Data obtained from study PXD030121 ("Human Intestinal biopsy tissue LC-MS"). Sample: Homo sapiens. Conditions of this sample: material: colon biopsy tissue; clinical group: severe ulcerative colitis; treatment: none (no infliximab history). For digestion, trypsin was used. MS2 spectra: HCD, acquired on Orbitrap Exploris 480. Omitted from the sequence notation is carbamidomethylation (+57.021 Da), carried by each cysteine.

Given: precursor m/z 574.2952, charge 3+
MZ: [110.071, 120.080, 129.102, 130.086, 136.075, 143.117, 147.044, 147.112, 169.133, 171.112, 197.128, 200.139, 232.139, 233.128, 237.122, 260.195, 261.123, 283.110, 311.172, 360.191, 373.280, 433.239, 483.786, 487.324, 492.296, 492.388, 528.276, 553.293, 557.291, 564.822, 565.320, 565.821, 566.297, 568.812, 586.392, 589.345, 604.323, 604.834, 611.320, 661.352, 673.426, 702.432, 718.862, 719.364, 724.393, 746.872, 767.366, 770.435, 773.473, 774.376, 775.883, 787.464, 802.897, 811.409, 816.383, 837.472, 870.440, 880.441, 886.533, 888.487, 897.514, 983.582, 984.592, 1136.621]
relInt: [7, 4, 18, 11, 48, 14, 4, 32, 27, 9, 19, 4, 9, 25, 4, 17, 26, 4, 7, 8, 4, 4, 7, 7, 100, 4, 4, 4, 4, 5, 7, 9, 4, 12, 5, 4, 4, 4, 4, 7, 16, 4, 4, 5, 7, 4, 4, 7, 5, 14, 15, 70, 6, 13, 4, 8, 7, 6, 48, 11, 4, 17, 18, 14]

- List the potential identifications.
  VANDNAPEHALRPGFL
Est. probability: 99%

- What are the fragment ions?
  y(14)^2 775.88; y(10) 1136.62; a(2) 143.12; y(15)^2 811.41; y(10)^2 568.81; b(2) 171.11; imm. H 110.07; y(12)^2 661.35; y(15)-NH3^2 802.90; y(13)^2 isotope 719.36; y(7) 773.47; y(11)^2 604.32; y(14)-NH3^2 767.37; y(6) 702.43; imm. F 120.08; y(13)^2 718.86; y(5) 589.35; y(4) 433.24

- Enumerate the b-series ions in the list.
  b2.

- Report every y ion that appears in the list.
  y4, y5, y6, y7, y10, y11, y12, y13, y14 and y15.